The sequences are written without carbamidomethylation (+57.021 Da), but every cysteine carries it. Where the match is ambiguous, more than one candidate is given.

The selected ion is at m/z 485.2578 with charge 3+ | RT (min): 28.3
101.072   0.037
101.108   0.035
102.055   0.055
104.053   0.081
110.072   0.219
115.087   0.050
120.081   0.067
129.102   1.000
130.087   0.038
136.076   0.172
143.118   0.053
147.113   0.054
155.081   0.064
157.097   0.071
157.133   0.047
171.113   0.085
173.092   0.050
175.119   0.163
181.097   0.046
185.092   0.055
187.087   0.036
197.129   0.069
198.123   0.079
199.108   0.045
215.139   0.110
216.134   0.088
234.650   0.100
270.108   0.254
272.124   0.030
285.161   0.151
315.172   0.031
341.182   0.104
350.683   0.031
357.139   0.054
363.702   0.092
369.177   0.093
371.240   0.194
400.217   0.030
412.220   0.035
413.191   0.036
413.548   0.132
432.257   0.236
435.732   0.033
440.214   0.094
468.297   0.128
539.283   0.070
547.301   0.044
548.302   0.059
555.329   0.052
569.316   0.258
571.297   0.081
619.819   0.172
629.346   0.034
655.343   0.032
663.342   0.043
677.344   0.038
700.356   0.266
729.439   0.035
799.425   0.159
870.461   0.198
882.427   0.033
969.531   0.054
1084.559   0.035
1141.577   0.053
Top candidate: KSPGDVAVMHGLSR [0.99]
Molecular formula: C61H104N20O19S | Theoretical neutral mass: 1452.7507 Da | Precursor error: +0.6 ppm | Explained intensity: 56% | Bonds covered: 11 of 13 | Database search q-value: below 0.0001 | From protein: Conserved domain protein (MXAN_4194, Q1D4Q4) | Location: 54-67 | Protein's organism: Myxococcus xanthus
Assignments: 101.108 (a1); 104.053 (Imm-M); 110.072 (Imm-H); 143.118 (internal VA-CO); 155.081 (internal PG); 157.097 (b3(2+)); 171.113 (internal VA); 175.119 (y1); 185.092 (internal SP); 198.123 (b2-H2O); 199.108 (b2-NH3); 216.134 (b2); 270.108 (internal PGD); 272.124 (internal GDV); 285.161 (y5(2+)); 350.683 (y6(2+)); 357.139 (internal SPGD); 369.177 (internal PGDV); 400.217 (y7(2+)); 413.548 (y12(3+)); 432.257 (y4); 435.732 (y8(2+)); 440.214 (internal PGDVA); 539.283 (internal PGDVAV); 569.316 (y5); 571.297 (y11(2+)); 619.819 (y12(2+)); 655.343 (b7); 663.342 (y13(2+)); 700.356 (y6); 799.425 (y7); 870.461 (y8); 969.531 (y9); 1084.559 (y10); 1141.577 (y11)

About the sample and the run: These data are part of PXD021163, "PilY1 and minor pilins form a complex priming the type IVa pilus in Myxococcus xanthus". This one is from Myxococcus xanthus DK 1622. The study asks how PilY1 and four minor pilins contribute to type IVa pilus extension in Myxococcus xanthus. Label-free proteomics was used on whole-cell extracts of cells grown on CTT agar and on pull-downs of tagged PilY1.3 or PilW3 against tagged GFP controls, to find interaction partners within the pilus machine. Enzymatic digestion was performed using trypsin. Acquisition instrument: Q Exactive.